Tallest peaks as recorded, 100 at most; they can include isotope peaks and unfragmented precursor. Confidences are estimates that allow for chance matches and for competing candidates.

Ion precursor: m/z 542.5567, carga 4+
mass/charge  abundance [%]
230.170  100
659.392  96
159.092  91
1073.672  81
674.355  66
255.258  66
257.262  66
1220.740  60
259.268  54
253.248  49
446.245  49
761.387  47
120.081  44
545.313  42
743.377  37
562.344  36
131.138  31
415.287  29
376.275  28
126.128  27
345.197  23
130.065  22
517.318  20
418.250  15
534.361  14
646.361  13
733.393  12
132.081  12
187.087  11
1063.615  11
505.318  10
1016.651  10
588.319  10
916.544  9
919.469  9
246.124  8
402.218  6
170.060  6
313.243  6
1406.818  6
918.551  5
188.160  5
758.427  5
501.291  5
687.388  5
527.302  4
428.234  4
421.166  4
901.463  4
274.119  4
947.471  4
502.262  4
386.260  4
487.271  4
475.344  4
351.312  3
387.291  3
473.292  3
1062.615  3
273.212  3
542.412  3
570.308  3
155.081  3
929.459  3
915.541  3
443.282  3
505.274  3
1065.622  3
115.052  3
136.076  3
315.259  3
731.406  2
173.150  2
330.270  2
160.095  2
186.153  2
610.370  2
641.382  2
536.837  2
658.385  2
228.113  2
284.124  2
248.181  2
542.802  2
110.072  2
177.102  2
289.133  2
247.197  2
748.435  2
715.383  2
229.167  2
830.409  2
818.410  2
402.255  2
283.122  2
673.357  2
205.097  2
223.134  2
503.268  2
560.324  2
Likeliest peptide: (tmt)-DTVESWFGK(tmt)PGEK(tmt) - 99%
Modified residues: a TMT 6/10/11-plex tag on the N-terminus, a TMT 6/10/11-plex tag on K9 and a TMT 6/10/11-plex tag on K13; Molecular formula: C91[13C]12H158N19[15N]3O28; Monoisotopic mass: 2166.1930 Da; Precursor mass error: +2.2 ppm; Explained intensity: 69%; Observed mass: 2166.198 Da
Peak annotations:
- 120.081: immonium F
- 126.128: reporter ion
- 131.138: reporter ion
- 155.081: int(PG)
- 159.092: immonium W
- 160.095: immonium W isotope
- 177.102: int(FG-28)
- 205.097: int(FG)
- 230.170: whole tag
- 246.124: int(SW-28)
- 274.119: int(SW)
- 284.124: int(PGE)
- 345.197: b(1)
- 376.275: y(1)
- 387.291: int(GK(tmt)-28)
- 415.287: int(GK(tmt))
- 418.250: a(2)
- 428.234: b(2)-18
- 446.245: b(2)
- 505.318: y(2)
- 517.318: a(3)
- 527.302: b(3)-18
- 545.313: b(3)
- 562.344: y(3)
- 641.382: y(4)-18
- 646.361: a(4)
- 659.392: y(4)
- 674.355: b(4)
- 733.393: a(5)
- 743.377: b(5)-18
- 748.435: int(WFGK(tmt))
- 761.387: b(5)
- 919.469: a(6)
- 929.459: b(6)-18
- 947.471: b(6)
- 1016.651: y(5)
- 1073.672: y(6)
- 1220.740: y(7)
- 1406.818: y(8)

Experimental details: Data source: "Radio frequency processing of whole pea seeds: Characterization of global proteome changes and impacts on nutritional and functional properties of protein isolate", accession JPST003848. The sample under study is from Lathyrus oleraceus subsp. oleraceus. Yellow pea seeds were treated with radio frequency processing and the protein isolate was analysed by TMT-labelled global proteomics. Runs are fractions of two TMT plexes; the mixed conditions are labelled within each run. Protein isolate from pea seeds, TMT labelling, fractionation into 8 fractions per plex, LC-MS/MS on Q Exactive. Proteolysis was carried out with trypsin. Which instrument? Q Exactive.